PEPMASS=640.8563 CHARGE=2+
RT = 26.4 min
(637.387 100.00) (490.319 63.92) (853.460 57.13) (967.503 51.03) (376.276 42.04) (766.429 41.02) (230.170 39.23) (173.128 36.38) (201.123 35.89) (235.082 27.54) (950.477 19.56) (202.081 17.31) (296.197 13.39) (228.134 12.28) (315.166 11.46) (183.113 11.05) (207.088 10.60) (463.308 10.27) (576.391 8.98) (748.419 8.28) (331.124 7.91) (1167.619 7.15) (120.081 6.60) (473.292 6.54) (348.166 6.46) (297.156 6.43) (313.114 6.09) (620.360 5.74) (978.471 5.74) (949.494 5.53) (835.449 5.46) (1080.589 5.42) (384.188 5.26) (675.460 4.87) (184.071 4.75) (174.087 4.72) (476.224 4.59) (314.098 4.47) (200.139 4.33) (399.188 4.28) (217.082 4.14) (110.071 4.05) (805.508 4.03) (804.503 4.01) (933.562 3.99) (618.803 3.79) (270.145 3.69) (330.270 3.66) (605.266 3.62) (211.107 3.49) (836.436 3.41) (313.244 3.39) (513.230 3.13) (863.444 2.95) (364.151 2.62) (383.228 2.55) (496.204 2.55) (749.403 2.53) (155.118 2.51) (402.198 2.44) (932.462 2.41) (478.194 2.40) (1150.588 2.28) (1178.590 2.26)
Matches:
#1 ISINSEFNK[TMT6plex], probability 99%
Modified residues: a TMT 6/10/11-plex tag on K9 | Elemental formula: C54[13C]4H94N13[15N]O18 | Theoretical neutral mass: 1279.6975 Da | Error: +0.4 ppm | Cleavages seen: 8 of 8 | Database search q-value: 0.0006 | Source protein: DUF349 domain-containing protein (EU348_14245, A0A411DPI9) | Location: 499-507 | Measured neutral mass: 1279.698 Da | Order not shown by the fragments: none
Fragment annotation:
(637.387 100.00)[y3] (490.319 63.92)[y2] (853.460 57.13)[y5] (967.503 51.03)[y6] (376.276 42.04)[y1] (766.429 41.02)[y4] (230.170 39.23)[cleaved tag] (173.128 36.38)[a2] (201.123 35.89)[b2] (235.082 27.54)[unknown] (950.477 19.56)[y6-NH3] (202.081 17.31)[internal-NS] (296.197 13.39)[b3-H2O] (228.134 12.28)[internal-IN] (315.166 11.46)[internal-SIN] (183.113 11.05)[b2-H2O] (207.088 10.60)[unknown] (463.308 10.27)[unknown] (576.391 8.98)[unknown] (748.419 8.28)[y4-H2O] (331.124 7.91)[internal-NSE] (1167.619 7.15)[y8] (120.081 6.60)[imm. F] (473.292 6.54)[y2-NH3] (348.166 6.46)[unknown] (297.156 6.43)[internal-SIN-H2O] (313.114 6.09)[internal-NSE-H2O] (620.360 5.74)[y3-NH3] (978.471 5.74)[unknown] (949.494 5.53)[y6-H2O] (835.449 5.46)[y5-H2O] (1080.589 5.42)[y7] (384.188 5.26)[unknown] (675.460 4.87)[unknown] (184.071 4.75)[internal-NS-H2O] (174.087 4.72)[internal-NS-CO] (476.224 4.59)[unknown] (314.098 4.47)[unknown] (200.139 4.33)[internal-IN-CO] (399.188 4.28)[unknown] (217.082 4.14)[internal-SE] (110.071 4.05)[unknown] (805.508 4.03)[unknown] (804.503 4.01)[unknown] (933.562 3.99)[unknown] (618.803 3.79)[unknown] (270.145 3.69)[unknown] (330.270 3.66)[unknown] (605.266 3.62)[unknown] (211.107 3.49)[unknown] (836.436 3.41)[y5-NH3] (313.244 3.39)[unknown] (513.230 3.13)[unknown] (863.444 2.95)[unknown] (364.151 2.62)[internal-SEF] (383.228 2.55)[unknown] (496.204 2.55)[unknown] (749.403 2.53)[y4-NH3] (155.118 2.51)[unknown] (402.198 2.44)[internal-SINS] (932.462 2.41)[unknown] (478.194 2.40)[internal-NSEF] (1150.588 2.28)[y8-NH3] (1178.590 2.26)[unknown]

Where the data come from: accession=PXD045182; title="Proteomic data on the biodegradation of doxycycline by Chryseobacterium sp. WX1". The sample analysed here came from Chryseobacterium sp. P567. Conditions of this sample: strain: WX1; material: cells; time: 24 h; medium: doxycycline degradation medium. The digesting enzyme was trypsin. Acquisition: HCD on Orbitrap Exploris 480.